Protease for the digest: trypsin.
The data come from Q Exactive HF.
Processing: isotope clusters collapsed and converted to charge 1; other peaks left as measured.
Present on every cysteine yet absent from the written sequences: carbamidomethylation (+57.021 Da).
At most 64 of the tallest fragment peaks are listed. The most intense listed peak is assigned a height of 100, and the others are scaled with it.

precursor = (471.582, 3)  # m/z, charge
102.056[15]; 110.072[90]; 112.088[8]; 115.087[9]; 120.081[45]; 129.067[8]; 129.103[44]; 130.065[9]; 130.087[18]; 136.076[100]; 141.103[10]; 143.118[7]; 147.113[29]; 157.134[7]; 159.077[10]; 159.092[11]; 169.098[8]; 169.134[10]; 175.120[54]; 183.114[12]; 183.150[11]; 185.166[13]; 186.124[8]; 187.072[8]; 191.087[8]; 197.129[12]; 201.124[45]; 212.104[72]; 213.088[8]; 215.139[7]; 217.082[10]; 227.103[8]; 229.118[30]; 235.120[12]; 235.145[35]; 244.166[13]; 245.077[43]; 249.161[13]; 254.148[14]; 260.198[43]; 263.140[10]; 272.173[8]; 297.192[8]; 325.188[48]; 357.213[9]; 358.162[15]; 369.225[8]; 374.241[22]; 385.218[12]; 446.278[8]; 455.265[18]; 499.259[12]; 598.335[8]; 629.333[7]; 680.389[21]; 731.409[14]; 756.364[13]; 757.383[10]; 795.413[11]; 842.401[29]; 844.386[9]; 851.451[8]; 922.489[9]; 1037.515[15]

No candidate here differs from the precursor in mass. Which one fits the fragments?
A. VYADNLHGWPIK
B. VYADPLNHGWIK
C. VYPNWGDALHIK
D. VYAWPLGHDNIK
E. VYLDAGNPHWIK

E = VYLDAGNPHWIK.

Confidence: 0.99
Explained peaks: [(110.072, "imm. H"), (129.103, "y1-H2O"), (130.087, "y1-NH3"), (136.076, "imm. Y"), (147.113, "y1"), (159.092, "imm. W"), (235.145, "a2"), (260.198, "y2"), (263.140, "b2"), (446.278, "y3"), (680.389, "y5"), (851.451, "y7"), (922.489, "y8"), (1037.515, "y9")]